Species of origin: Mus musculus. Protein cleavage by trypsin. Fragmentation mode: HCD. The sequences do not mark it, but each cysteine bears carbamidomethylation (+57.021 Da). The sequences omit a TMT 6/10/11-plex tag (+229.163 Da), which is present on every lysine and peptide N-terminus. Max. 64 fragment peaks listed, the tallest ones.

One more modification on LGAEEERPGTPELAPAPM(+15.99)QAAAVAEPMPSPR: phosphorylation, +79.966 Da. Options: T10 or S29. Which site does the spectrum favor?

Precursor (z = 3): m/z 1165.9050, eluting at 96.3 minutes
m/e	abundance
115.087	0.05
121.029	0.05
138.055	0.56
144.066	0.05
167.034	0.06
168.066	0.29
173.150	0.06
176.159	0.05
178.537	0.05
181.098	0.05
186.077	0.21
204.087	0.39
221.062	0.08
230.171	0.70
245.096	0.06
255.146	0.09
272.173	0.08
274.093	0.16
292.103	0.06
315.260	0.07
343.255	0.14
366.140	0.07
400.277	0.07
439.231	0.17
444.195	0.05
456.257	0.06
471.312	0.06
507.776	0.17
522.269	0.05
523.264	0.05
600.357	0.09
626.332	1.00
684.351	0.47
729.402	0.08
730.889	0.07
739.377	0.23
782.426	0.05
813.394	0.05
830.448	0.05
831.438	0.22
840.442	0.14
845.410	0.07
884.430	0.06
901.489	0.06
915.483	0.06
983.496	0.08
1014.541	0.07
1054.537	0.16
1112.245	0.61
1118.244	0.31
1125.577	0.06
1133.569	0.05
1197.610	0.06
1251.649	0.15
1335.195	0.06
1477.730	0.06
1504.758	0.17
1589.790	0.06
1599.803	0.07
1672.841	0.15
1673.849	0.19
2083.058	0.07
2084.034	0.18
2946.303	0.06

y6+ at 684.351, y9+ at 983.496 and y10+ at 1054.537 can be explained by T10 but not by S29. LGAEEERPGT(+79.97)PELAPAPM(+15.99)QAAAVAEPMPSPR, modified at T10.

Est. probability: 0.99
Fragment annotation: [(272.173, "y2+"), (456.257, "y4+"), (684.351, "y6+"), (813.394, "y7+"), (884.430, "y8+"), (983.496, "y9+"), (1054.537, "y10+"), (1125.577, "y11+"), (343.255, "b1+"), (400.277, "b2+"), (471.312, "b3+"), (600.357, "b4+"), (729.402, "b5+"), (1014.541, "b7+"), (507.776, "b7++"), (255.146, "y2-NH3+"), (439.231, "y4-NH3+"), (1504.758, "y15-CH4SO+"), (1672.841, "y17-CH4SO+"), (2083.058, "y21-CH4SO+"), (1251.649, "b10-H3PO4+"), (626.332, "b10-H3PO4++"), (739.377, "b12-H3PO4++"), (831.438, "b14-H3PO4++"), (915.483, "b16-H3PO4++"), (315.260, "a1+"), (245.096, "int(PM(+15.99))"), (444.195, "int(APM(+15.99)Q)"), (230.171, "whole tag"), (1673.849, "y17-CH4SO+ isotope")]